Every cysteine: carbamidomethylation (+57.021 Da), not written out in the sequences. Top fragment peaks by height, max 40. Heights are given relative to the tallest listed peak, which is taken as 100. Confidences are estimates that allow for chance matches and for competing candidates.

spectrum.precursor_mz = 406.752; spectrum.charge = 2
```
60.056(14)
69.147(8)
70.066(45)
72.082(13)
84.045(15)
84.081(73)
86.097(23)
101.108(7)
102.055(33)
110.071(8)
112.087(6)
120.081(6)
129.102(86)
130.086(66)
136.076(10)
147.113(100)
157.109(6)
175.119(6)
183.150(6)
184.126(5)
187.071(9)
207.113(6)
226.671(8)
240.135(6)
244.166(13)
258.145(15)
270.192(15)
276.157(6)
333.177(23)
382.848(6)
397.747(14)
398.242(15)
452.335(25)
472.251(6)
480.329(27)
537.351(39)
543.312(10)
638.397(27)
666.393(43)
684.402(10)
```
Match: RLPIGEK (very high, 99%)
PTMs: none; Intensity explained: 84%; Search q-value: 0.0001; Neutral mass: 811.489 Da
Annotated peaks:
147.113 → y1
129.102 → y1-H2O
84.081 → imm. K-NH3
130.086 → y1-NH3
70.066 → imm. P
666.393 → b6
537.351 → b5
102.055 → imm. E
480.329 → b4
638.397 → a6
452.335 → a4
86.097 → imm. L/I
333.177 → y3
270.192 → b2
84.045 → imm. E-H2O
258.145 → y2-H2O
398.242 → precursor-NH3(2+)
397.747 → precursor-H2O(2+)
543.312 → y5
187.071 → internal-GE
101.108 → imm. K
112.087 → imm. R-NH3
276.157 → y2

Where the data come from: Sampled organism(s): Methylocystis hydrogenophila. Sample conditions: strain: SC2; material: cells. Cleaved with trypsin. Acquisition instrument: Q Exactive.